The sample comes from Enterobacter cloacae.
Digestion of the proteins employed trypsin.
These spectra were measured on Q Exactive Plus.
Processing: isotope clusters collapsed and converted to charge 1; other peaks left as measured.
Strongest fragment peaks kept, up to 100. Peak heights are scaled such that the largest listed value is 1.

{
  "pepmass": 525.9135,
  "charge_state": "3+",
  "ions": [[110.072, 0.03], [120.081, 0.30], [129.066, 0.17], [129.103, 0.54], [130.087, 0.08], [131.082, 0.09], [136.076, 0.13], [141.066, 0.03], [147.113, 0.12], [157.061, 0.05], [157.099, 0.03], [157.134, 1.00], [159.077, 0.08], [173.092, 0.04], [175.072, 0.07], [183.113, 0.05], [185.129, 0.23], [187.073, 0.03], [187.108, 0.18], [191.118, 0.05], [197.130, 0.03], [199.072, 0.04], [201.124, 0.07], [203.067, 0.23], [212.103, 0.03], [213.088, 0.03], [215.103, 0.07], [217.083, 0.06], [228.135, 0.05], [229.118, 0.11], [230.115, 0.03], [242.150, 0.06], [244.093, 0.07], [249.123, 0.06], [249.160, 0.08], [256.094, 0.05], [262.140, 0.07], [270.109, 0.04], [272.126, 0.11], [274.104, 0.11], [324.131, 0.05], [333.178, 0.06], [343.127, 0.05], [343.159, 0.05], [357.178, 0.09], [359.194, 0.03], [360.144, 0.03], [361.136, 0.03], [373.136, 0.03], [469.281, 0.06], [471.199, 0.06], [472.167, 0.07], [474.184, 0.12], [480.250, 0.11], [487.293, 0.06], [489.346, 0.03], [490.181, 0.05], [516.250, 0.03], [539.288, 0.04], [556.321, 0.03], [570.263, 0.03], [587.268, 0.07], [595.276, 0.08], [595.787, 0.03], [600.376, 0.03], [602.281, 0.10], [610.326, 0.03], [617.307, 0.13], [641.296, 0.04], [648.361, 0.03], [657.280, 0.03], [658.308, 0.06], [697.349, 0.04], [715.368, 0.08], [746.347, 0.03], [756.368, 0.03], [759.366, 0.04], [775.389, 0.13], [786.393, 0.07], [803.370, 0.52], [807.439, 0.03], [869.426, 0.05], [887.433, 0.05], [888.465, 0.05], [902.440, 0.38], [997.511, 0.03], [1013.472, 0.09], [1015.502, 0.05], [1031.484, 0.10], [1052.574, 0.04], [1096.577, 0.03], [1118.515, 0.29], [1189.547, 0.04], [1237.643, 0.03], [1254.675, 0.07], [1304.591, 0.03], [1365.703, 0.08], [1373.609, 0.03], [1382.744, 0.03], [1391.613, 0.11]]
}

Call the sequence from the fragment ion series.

The precursor is at m/z 525.9135, its charge is 3+, and its neutral mass is 1574.719 Da.

y series read C-terminus first; origin at water plus a proton (19.018):
y1 147.113: +128.095 = K
y2 262.140: +115.027 = D
y3 333.178: +71.038 = A
y4 480.250: +147.072 = F
y5 617.307: +137.057 = H
y6 746.347: +129.040 = E
y7 803.370: +57.023 = G
y8 902.440: +99.070 = V
y9 1031.484: +129.044 = E
y10 1118.515: +87.031 = S
y11 1189.547: +71.032 = A
y12 1304.591: +115.044 = D
y13 1391.613: +87.022 = S
Step from the final y ion to the whole peptide (MH+): 184.11 = tentatively A + L/I, order unknown

Reading, N- to C-terminus: (184.11 Da)SDASEVGEHFADK (unresolved stretches are given as masses).

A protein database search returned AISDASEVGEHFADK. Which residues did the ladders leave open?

184.11 = AI (calculated 184.121)
Its calculated mass is 1574.721 Da, and the precursor gives 1574.719.

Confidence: 99%
Peak identities: imm H = 110.072; imm F = 120.081; y1-H2O = 129.103; y1-NH3 = 130.087; int. AS-CO = 131.082; int. AS-H2O = 141.066; y1 = 147.113; int. VG = 157.099; a2 = 157.134; int. AS = 159.077; int. SD-CO = 175.072; int. IS-H2O = 183.113; b2 = 185.129; int. DA = 187.073; int. SE-H2O = 199.072; int. IS = 201.124; int. SD = 203.067; int. SE = 217.083; int. EV = 229.118; int. SDA-H2O = 256.094; y2 = 262.140; int. SDA = 274.104; int. GEH = 324.131; y3 = 333.178; int. SDAS = 361.136; int. GEHF = 471.199; y4 = 480.250; y9++ = 516.250; y11++ = 595.276; y5 = 617.307; y6 = 746.347; y7 = 803.370; y8 = 902.440; y9-H2O = 1013.472; y9 = 1031.484; y10 = 1118.515; y11 = 1189.547; y12 = 1304.591; y13-H2O = 1373.609; y13 = 1391.613